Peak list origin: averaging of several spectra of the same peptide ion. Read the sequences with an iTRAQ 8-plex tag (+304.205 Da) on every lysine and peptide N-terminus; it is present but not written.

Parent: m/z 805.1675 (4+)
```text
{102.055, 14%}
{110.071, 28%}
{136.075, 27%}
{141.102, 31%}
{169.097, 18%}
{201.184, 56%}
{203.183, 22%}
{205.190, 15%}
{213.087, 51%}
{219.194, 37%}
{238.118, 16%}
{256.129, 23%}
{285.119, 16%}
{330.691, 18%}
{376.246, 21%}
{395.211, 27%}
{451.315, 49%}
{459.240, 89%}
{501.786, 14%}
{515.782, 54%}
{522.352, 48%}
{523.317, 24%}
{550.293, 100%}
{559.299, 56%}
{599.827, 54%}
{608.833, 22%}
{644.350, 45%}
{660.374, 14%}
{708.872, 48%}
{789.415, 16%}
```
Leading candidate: AFHEQLSVAEITNSAFEPASMMAK
Confidence in the match: 0.99
Residues whose order the peaks leave open: I11-M22
Fragment assignments: 451.315 = y1; 522.352 = y2; 376.246 = b1; 523.317 = b2; 660.374 = b3; 330.691 = b3^2; 789.415 = b4; 395.211 = b4^2; 459.240 = b5^2; 515.782 = b6^2; 559.299 = b7^2; 608.833 = b8^2; 644.350 = b9^2; 708.872 = b10^2; 550.293 = b7-H2O^2; 599.827 = b8-H2O^2; 141.102 = internal PA-CO; 169.097 = internal PA; 238.118 = internal PAS-H2O; 256.129 = internal PAS; 102.055 = imm(E); 110.071 = imm(H)

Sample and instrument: Sample organism: Arabidopsis thaliana. Fragmentation: HCD.